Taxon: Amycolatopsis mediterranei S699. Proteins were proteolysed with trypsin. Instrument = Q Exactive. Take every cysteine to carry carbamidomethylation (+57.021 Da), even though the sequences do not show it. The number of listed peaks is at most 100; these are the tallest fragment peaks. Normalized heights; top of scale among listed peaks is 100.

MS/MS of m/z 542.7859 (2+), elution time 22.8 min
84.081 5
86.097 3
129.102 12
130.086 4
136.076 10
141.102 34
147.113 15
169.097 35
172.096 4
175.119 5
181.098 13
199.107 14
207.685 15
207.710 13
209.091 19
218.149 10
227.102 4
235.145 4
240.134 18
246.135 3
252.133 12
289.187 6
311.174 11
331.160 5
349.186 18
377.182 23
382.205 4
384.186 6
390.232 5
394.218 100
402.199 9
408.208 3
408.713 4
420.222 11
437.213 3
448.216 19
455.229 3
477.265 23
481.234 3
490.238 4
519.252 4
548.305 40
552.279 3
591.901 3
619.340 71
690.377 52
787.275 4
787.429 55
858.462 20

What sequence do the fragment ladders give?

The precursor ion at m/z 542.7859 carries charge 2+, so its neutral mass is 1083.557 Da.

From a start of water plus a proton (19.018), the y ions read from the C-terminal end:
y1 147.113: +128.095 = K
y2 218.149: +71.036 = A
y3 289.187: +71.038 = A
y4 390.232: +101.045 = T
y5 477.265: +87.033 = S
y6 548.305: +71.040 = A
y7 619.340: +71.035 = A
y8 690.377: +71.037 = A
y9 787.429: +97.052 = P
y10 858.462: +71.033 = A
The gap from the last y ion to the whole peptide (MH+) is 226.10, which corresponds to perhaps E + P (order unknown)

So far the sequence reads <gap 226.10>APAAASTAAK, with masses in place of the unread parts.

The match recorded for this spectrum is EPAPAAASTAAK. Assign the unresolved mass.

226.10 Da is EP, whose residues add up to 226.095.
The peptide's calculated mass is 1083.556 Da.

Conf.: 99%
Peak annotations: 394.218 (y9++) | 619.340 (y7) | 787.429 (y9) | 690.377 (y8) | 548.305 (y6) | 169.097 (int(PA)) | 141.102 (int(PA-CO)) | 477.265 (y5) | 377.182 (b4-H2O) | 858.462 (y10) | 448.216 (b5-H2O) | 209.091 (b2-H2O) | 240.134 (int(APA)) | 147.113 (y1) | 199.107 (a2) | 129.102 (y1-H2O) | 218.149 (y2) | 289.187 (y3) | 84.081 (immonium K-NH3) | 331.160 (int(AAST)) | 390.232 (y4) | 519.252 (b6-H2O) | 227.102 (b2) | 130.086 (y1-NH3)